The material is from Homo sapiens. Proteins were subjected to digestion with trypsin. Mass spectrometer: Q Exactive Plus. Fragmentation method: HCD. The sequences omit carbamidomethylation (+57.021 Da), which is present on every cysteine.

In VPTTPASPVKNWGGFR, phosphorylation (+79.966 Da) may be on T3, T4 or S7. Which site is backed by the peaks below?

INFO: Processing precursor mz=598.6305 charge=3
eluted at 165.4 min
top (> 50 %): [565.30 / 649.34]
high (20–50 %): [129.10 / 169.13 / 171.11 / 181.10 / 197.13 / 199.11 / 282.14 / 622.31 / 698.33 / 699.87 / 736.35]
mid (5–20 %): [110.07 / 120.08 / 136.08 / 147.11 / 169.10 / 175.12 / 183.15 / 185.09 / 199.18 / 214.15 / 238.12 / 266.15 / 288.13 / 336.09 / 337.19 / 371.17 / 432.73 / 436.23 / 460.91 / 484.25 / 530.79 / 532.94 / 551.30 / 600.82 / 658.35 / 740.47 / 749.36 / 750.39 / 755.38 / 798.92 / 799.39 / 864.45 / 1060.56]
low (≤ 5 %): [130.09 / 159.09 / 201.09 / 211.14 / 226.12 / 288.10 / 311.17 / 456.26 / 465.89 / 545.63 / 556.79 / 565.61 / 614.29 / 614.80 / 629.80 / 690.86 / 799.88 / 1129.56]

Ion(s) y10++ at 614.29 and y12++ at 698.33: match for S7, no match for T4. y10++ at 614.29 and y12++ at 698.33 will fit S7 but will not fit T3. The position is S7, as in VPTTPAS[+79.9663]PVKNWGGFR.

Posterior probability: 99%
Annotated peaks: 120.08 (imm F), 159.09 (imm W), 169.10 (PA internal), 169.13 (a2+), 171.11 (PT-CO internal), 175.12 (y1+), 181.10 (PT-H2O internal), 197.13 (b2+), 199.11 (PT internal), 336.09 (PAS[+79.9663] internal), 432.73 (y7++), 436.23 (y4+), 530.79 (y9++), 565.30 (y10-H3PO4++), 565.61 (y15+++), 600.82 (y11-H3PO4++), 614.29 (y10++), 622.31 (y5+), 649.34 (y12-H3PO4++), 698.33 (y12++), 699.87 (y13-H3PO4++), 736.35 (y6+), 750.39 (y14-H3PO4++), 798.92 (y15-H3PO4++), 799.39 (y14++), 864.45 (y7+), 1060.56 (y9+)